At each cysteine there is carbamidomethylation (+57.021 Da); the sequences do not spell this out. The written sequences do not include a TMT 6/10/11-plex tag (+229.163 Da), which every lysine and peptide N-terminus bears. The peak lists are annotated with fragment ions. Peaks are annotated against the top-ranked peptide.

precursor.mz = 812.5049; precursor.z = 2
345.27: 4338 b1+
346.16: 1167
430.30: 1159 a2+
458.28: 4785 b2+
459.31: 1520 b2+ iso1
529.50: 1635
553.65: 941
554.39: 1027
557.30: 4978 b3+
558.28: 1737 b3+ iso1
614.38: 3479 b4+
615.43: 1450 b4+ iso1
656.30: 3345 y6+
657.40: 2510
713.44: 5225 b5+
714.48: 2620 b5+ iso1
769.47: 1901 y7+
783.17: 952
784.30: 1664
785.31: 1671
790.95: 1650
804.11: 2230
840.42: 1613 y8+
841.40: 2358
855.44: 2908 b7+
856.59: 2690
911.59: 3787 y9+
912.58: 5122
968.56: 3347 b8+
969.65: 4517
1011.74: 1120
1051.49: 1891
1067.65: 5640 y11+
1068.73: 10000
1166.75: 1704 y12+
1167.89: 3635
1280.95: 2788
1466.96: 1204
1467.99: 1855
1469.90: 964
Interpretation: DLVGVAALPVTAIR - firm, 99%
Mods: only the fixed ones; Theoretical neutral mass: 1622.9922 Da; Error: +1.9 ppm; Intensity explained: 51%; Backbone bonds with an ion: 8 of 13; Protein match: Phosphoinositide phospholipase C (PAPYR_2816, A0ABQ8UP53); Protein positions: 763-776

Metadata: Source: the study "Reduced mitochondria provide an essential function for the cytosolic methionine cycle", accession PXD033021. The sample is from Paratrimastix pyriformis. Sample details: material: cells; tmt channels: differential centrifugation subcellular fractions (LOPIT). Proteolysis was carried out with trypsin. Instrument: Orbitrap Fusion, CID. Expect fragment mass errors of up to 0.5 m/z.